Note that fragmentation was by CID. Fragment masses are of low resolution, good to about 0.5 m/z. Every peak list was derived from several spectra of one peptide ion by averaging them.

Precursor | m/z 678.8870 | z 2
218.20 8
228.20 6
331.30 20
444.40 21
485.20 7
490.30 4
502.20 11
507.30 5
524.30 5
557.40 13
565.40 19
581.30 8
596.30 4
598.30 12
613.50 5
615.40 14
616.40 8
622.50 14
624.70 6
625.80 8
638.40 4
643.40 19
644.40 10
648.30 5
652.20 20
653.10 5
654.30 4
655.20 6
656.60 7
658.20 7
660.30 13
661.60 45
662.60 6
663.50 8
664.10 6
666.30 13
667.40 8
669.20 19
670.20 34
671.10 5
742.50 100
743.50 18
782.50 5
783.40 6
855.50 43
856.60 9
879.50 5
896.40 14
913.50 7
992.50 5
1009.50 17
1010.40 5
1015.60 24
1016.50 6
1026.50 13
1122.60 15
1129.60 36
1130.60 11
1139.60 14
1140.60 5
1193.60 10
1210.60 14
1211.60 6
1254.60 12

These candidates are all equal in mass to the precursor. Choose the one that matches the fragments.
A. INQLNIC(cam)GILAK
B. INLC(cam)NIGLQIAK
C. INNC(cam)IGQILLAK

It is C, INNC(cam)IGQILLAK.

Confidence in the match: very strong
Ions assigned: 742.50 y7 | 855.50 y8 | 1129.60 y10 | 670.20 precursor-18^2+ | 1015.60 y9 | 444.40 y4 | 331.30 y3 | 565.40 y10^2+ | 743.50 y7 isotope | 1009.50 b9-17 | 1122.60 b10-17 | 615.40 b5 | 1139.60 b10 | 1210.60 b11 | 896.40 b8-17 | 622.50 y11^2+ | 557.40 y5 | 1026.50 b9 | 598.30 b5-17 | 502.20 b4 | 1130.60 y10 isotope | 1193.60 b11-17 | 856.60 y8 isotope | 218.20 y2 | 913.50 b8 | 485.20 b4-17 | 655.20 b6-17 | 783.40 b7-17 | 1211.60 b11 isotope | 228.20 b2 | 1016.50 y9 isotope | 1140.60 b10 isotope | 782.50 b7-18 | 1010.40 b9-17 isotope